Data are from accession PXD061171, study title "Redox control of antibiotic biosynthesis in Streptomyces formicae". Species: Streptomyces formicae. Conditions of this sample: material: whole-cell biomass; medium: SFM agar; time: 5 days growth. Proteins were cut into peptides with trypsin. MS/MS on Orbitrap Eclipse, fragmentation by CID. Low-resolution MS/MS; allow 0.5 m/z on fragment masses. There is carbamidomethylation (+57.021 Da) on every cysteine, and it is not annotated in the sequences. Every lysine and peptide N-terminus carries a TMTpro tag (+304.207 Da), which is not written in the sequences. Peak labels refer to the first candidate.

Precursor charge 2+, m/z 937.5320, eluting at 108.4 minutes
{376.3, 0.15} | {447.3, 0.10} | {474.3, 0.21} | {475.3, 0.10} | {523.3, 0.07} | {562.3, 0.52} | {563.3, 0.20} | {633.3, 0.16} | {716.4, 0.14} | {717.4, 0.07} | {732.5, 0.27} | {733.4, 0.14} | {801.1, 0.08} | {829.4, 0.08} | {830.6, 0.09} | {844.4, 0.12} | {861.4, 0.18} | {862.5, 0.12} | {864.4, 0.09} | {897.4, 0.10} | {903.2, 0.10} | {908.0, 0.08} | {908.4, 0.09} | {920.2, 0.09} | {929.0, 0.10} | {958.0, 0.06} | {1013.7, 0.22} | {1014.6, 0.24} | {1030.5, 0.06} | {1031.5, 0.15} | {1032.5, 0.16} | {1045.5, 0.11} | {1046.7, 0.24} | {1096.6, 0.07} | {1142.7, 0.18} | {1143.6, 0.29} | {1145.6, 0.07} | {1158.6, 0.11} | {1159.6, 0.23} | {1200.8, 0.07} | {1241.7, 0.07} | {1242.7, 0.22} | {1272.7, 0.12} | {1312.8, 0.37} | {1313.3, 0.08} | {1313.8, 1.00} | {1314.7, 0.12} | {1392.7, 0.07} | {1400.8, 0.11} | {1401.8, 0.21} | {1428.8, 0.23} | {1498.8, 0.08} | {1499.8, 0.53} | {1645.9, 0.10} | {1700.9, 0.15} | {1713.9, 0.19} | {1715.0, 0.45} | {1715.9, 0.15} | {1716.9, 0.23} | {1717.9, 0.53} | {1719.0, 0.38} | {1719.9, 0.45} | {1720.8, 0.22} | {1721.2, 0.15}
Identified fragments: 376.3: b1; 447.3: b2; 474.3: y4; 562.3: b3; 563.3: b3 13C; 633.3: b4; 716.4: y6; 717.4: y6 13C; 732.5: b5; 733.4: b5 13C; 829.4: y7; 844.4: b6-NH3; 861.4: b6; 862.5: b6 13C; 1013.7: y9; 1045.5: b8; 1142.7: y10; 1158.6: b9; 1241.7: y11; 1312.8: y12; 1400.8: b11; 1498.8: y14
Peptide matches: {"AADAVEALIIEGLER": "99%"}
Modified residues: only the fixed ones
Precursor mass error: +0.7 ppm
Matched intensity: 31%
Cleavages seen: 9 of 14
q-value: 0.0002
Protein: Peptidyl-tRNA hydrolase (pth, A0A291QA45)
Location: 177-191
Taxon: Streptomyces formicae
Stretches of unproven order: A7-L8, I10-E11, G12-R15